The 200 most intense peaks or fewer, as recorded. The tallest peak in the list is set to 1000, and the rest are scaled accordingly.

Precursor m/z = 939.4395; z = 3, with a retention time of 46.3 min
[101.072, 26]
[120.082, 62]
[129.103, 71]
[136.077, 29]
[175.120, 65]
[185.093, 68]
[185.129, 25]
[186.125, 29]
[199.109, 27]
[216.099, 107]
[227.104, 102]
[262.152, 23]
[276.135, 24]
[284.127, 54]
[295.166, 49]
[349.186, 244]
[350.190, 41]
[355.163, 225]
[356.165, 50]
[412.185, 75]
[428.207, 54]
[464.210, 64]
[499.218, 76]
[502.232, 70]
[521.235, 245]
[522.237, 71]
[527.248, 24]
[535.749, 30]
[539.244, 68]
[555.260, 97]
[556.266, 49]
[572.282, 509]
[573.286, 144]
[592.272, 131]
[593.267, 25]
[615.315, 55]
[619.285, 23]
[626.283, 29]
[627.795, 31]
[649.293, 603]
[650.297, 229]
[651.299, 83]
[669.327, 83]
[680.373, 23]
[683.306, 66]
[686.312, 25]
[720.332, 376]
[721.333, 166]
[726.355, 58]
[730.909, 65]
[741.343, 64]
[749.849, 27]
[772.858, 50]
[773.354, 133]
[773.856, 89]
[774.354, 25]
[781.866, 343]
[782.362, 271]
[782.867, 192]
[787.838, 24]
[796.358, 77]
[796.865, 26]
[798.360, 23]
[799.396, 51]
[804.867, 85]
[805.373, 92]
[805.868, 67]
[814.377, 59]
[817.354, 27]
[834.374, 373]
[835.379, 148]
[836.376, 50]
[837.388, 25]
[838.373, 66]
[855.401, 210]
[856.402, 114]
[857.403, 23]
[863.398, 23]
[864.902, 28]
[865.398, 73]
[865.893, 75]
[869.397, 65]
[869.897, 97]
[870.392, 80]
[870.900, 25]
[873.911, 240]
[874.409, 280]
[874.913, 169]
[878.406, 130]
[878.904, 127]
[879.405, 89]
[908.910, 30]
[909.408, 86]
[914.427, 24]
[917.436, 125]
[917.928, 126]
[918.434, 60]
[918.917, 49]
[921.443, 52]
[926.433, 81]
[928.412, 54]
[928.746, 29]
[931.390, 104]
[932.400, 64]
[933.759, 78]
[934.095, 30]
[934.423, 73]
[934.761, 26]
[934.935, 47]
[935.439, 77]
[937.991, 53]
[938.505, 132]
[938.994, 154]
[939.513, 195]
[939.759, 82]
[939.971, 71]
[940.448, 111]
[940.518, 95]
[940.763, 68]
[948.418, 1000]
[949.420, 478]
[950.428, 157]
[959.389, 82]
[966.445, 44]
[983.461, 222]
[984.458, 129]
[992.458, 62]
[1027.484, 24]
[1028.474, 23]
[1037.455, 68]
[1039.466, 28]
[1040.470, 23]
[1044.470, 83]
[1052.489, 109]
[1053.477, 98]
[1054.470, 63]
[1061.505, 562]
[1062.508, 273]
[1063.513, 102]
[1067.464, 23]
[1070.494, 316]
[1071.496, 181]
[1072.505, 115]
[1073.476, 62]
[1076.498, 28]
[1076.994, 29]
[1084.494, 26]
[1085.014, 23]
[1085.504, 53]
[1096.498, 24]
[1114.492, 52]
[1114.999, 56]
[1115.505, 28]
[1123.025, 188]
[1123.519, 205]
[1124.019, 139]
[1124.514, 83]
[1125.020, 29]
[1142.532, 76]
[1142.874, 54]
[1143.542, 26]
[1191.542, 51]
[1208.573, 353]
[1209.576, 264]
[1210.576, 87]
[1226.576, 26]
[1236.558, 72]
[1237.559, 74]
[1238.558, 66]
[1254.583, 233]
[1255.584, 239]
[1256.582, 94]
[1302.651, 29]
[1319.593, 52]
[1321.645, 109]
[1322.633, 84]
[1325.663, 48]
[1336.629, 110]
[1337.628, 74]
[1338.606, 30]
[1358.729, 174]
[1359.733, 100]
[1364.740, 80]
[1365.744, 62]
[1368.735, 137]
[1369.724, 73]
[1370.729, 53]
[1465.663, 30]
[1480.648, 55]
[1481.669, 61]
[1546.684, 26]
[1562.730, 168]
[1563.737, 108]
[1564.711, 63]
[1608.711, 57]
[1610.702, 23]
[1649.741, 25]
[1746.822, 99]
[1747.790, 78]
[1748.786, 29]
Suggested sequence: TNGKGNPGEQSPSPEQFINNAGAGDSSR
Match probability: 0.99
Other candidates: none
Modified residues: none
Calculated monoisotopic mass: 2815.2757 Da
Error: +7.4 ppm
Bond coverage: 23 of 27
Source protein: Centrosomal protein of 41 kDa (CEP41, Q9BYV8)
Location: 109-136
Protein's organism: Homo sapiens
Neutral mass: 2815.297 Da
Explained peaks:
101.072  immonium Q
120.082  immonium F
175.120  y1
185.093  int. SP
186.125  int. GK
199.109  int. PE-CO
216.099  b2
227.104  int. PE
262.152  y2
276.135  int. QF
284.127  int. PGE
349.186  y3
350.190  y3 isotope
355.163  int. PEQ
356.165  int. PEQ isotope
412.185  int. PGEQ
428.207  b9^2
464.210  y4
499.218  int. PGEQS
502.232  int. PEQF
521.235  y5
522.237  y5 isotope
535.749  b11^2
555.260  b6-NH3
556.266  b6-NH3 isotope
572.282  b6
573.286  b6 isotope
592.272  y6
615.315  int. PEQFI
619.285  b13-NH3^2
627.795  b13^2
649.293  y7
650.297  y7 isotope
651.299  y7 2nd isotope
669.327  b7
720.332  y8
721.333  y8 isotope
726.355  b8
772.858  y15-H2O^2
773.354  y15-NH3^2
773.856  y15-NH3^2 isotope
774.354  y15-NH3^2 2nd isotope
781.866  y15^2
782.362  y15^2 isotope
782.867  y15^2 2nd isotope
796.358  b16-NH3^2
796.865  b16-NH3^2 isotope
804.867  b16^2
805.373  b16^2 isotope
805.868  b16^2 2nd isotope
817.354  y9-NH3
834.374  y9
835.379  y9 isotope
836.376  y9 2nd isotope
838.373  b9-NH3
855.401  b9
856.402  b9 isotope
857.403  b9 2nd isotope
864.902  y17-H2O^2
865.398  y17-NH3^2
865.893  y17-NH3^2 isotope
869.397  b17-H2O^2
869.897  b17-NH3^2
870.392  b17-NH3^2 isotope
870.900  b17-NH3^2 2nd isotope
873.911  y17^2
874.409  y17^2 isotope
874.913  y17^2 2nd isotope
878.406  b17^2
878.904  b17^2 isotope
879.405  b17^2 2nd isotope
908.910  y18-NH3^2
917.436  y18^2
926.433  b18-NH3^2
931.390  y10-NH3
932.400  y10-NH3 isotope
933.759  parent-NH3^3
934.095  parent-NH3^3 isotope
934.423  parent-NH3^3 2nd isotope
934.761  parent-NH3^3 3rd isotope
948.418  y10
949.420  y10 isotope
950.428  y10 2nd isotope
966.445  b10-NH3
983.461  b10
984.458  b10 isotope
1037.455  y20-NH3^2
1044.470  y11-NH3
1052.489  b11-H2O
1053.477  b11-NH3
1061.505  y11
1062.508  y11 isotope
1063.513  y11 2nd isotope
1070.494  b11
1071.496  b11 isotope
1072.505  b11 2nd isotope
1114.492  y22-NH3^2
1114.999  y22-NH3^2 isotope
1115.505  y22-NH3^2 2nd isotope
1123.025  y22^2
1123.519  y22^2 isotope
1124.019  y22^2 2nd isotope
1124.514  y22^2 3rd isotope
1191.542  y12-NH3
1208.573  y12
1209.576  y12 isotope
1210.576  y12 2nd isotope
1226.576  a13
1236.558  b13-H2O
1237.559  b13-NH3
1238.558  b13-NH3 isotope
1254.583  b13
1255.584  b13 isotope
1256.582  b13 2nd isotope
1319.593  y13-NH3
1336.629  y13
1337.628  y13 isotope
1465.663  y14
1562.730  y15
1563.737  y15 isotope
1649.741  y16
1746.822  y17

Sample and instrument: The biological material was derived from Homo sapiens. Sample details: extract: whole proteome; method: triplex SILAC (light/medium/heavy), basic reversed-phase fractionation, Q Exactive; silac mix: light DMSO, medium lenalidomide 1 uM, heavy lenalidomide 10 uM; fraction: 21. Proteins were cut into peptides with trypsin. MS/MS fragmentation: HCD.